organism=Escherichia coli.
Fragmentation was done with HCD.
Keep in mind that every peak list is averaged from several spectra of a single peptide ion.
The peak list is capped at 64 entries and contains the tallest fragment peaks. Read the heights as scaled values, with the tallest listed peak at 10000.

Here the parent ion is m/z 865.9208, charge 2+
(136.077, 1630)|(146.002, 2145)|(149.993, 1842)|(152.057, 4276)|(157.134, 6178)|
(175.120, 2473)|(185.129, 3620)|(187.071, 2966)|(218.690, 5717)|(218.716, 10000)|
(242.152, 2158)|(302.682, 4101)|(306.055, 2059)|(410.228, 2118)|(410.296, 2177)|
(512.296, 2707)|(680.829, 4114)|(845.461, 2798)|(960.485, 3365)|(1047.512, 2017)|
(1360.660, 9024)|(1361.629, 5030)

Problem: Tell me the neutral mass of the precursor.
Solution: From (m/z − 1.00728) × 2 we get 1729.827 Da.

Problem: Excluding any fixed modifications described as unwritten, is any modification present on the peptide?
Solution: No, there is none to report.

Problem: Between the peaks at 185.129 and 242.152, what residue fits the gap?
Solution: Gap 57.023: glycine (G), residue mass 57.021.

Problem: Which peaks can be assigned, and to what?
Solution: y1 +R (175.120), y4 +SHL (512.296), y7 +SFV (845.461), y8 +D (960.485), y9 +S (1047.512), y12 +PSE (1360.660), y12²⁺ (680.829), b2 +AI (185.129), b3 +G (242.152), a2 (157.134), GE internal (187.071)

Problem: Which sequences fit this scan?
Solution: AIGEPSESDSFVSHLR
Confidence in the match: 99%

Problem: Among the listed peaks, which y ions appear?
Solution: y1, y4, y7, y8, y9 and y12.